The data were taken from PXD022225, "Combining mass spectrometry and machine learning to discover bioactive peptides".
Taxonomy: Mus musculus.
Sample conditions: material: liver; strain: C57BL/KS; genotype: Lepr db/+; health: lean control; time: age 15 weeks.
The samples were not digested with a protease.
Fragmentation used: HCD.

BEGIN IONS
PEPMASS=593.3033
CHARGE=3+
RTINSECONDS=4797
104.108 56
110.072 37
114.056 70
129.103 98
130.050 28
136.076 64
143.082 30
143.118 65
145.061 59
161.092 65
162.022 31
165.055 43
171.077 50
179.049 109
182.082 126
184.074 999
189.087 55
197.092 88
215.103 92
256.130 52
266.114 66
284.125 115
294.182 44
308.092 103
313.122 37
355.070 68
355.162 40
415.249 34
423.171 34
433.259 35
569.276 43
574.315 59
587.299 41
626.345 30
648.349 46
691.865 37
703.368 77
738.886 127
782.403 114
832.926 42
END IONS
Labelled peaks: 182.082 is y1, 313.122 is y2, 569.276 is y4, 703.368 is y12²⁺, 738.886 is y13²⁺, 782.403 is y14²⁺, 832.926 is y15²⁺, 114.056 is b1, 215.103 is b2, 423.171 is y3-H2O, 197.092 is b2-H2O, 284.125 is b3-H2O, 355.162 is b4-H2O, 587.299 is precursor-H2O³⁺, 110.072 is imm H, 136.076 is imm Y
Candidate: (+42.01)-ATSASSHLNKGIKQMY
Reliability: 90%
Mods: acetylation on the N-terminus | Calculated mass: 1776.8829 Da | Mass error: +2.9 ppm | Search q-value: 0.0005 | Protein: Glutamine synthetase (Glul, P15105) | Protein positions: 2-17 | Organism: Mus musculus | Neutral mass: 1776.888 Da | Stretches of unproven order: S5-I12, K13-Q14